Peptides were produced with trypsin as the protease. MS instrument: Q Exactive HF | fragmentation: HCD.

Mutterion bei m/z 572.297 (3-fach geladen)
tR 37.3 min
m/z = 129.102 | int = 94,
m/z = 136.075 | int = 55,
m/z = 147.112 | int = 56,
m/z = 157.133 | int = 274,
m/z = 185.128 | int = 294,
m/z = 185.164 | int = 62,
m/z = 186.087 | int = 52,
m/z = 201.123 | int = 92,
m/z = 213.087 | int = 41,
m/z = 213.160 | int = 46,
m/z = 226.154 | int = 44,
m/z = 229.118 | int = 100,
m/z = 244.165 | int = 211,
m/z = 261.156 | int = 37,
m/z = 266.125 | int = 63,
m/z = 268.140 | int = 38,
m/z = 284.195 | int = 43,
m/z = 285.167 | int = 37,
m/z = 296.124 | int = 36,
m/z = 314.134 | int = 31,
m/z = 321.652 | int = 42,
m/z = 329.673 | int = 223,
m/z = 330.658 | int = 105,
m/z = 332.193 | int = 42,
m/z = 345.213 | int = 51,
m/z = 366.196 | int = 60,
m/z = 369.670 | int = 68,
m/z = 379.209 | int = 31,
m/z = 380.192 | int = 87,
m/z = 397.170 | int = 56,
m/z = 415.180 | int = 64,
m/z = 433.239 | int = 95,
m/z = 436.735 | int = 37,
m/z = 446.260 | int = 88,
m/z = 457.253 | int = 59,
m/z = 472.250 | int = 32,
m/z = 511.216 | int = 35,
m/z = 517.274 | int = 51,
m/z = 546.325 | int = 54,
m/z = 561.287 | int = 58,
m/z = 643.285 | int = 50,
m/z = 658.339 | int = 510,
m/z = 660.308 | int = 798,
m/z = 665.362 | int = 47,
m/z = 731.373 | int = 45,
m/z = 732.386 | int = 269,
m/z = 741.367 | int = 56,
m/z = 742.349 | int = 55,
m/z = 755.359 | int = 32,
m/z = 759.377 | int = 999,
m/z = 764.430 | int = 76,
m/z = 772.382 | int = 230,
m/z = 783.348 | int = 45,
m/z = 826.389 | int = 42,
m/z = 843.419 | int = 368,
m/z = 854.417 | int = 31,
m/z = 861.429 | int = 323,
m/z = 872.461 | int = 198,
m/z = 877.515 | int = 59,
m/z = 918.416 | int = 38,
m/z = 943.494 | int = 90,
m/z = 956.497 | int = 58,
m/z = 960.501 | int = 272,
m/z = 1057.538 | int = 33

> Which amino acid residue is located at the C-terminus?
The residue is lysine (K).

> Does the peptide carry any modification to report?
Nope.

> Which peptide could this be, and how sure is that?
QRPYDVIANPDTTPK 99%

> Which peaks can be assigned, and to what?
{"y1-H2O": 129.102, "imm(Y)": 136.075, "y1": 147.112, "int. IA-CO": 157.133, "int. IA": 185.128, "int. VI-CO": 185.164, "int. AN": 186.087, "int. PD": 213.087, "int. VI": 213.160, "y2-H2O": 226.154, "y2": 244.165, "b2-NH3": 268.140, "int. VIA": 284.195, "b2": 285.167, "int. PDT-H2O": 296.124, "int. PDT": 314.134, "b5-H2O++": 321.652, "y6++": 329.673, "b5++": 330.658, "y3": 345.213, "b6++": 380.192, "int. PDTT": 415.180, "b7++": 436.735, "y4": 446.260, "b8++": 472.250, "y5": 561.287, "b5-NH3": 643.285, "y6": 658.339, "b5": 660.308, "b6-H2O": 741.367, "b6-NH3": 742.349, "y7-NH3": 755.359, "b6": 759.377, "y7": 772.382, "y8-NH3": 826.389, "y8": 843.419, "b7": 872.461, "b8": 943.494, "y9": 956.497, "b9": 1057.538}

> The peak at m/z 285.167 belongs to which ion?
mz=285.167; ion=b2; description=the first 2 residues (QR), charge 1+

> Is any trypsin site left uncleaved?
None.

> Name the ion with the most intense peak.
m/z 759.377 is assigned as b6, that is, the first 6 residues (QRPYDV), charge 1+.

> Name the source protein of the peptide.
Na(+)-translocating NADH-quinone reductase subunit A (nqrA, A0ABY0U1D7, Maribacter dokdonensis), residues 134 to 148.